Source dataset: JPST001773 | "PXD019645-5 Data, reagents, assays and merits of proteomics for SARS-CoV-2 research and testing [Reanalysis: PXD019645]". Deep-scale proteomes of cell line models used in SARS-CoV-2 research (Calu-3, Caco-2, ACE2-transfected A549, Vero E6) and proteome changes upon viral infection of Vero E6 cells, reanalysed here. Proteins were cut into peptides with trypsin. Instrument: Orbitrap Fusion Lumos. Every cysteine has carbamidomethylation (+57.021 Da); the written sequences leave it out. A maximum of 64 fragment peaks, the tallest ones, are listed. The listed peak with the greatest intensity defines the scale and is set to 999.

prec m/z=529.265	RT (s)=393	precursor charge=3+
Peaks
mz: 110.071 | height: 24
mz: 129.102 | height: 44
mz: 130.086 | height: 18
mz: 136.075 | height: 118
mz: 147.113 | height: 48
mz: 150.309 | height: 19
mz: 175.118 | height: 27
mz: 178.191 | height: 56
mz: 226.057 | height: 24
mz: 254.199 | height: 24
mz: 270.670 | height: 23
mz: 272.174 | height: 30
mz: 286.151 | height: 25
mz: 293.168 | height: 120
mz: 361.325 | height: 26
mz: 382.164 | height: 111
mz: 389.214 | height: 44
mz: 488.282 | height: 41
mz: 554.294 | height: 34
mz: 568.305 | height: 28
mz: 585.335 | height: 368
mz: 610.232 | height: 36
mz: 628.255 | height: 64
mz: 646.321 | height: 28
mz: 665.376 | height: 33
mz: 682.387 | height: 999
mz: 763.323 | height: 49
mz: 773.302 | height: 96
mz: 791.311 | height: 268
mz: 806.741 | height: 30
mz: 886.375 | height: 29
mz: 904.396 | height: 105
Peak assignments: 147.113: y1, 389.214: y4, 488.282: y5, 585.335: y6, 293.168: y6++, 682.387: y7, 628.255: b6, 791.311: b7, 904.396: b8, 130.086: y1-NH3, 568.305: y6-NH3, 773.302: b7-H2O, 129.102: a2, 763.323: a7, 110.071: Imm-H, 136.075: Imm-Y
Candidate: VGHSCSYLPPVGNAK, 0.99
Modifications: only the fixed ones
Molecular formula: C69H108N20O21S
Calculated mass: 1584.7719 Da
Share of listed intensity explained: 81%
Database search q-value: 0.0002
Measured neutral mass: 1584.773 Da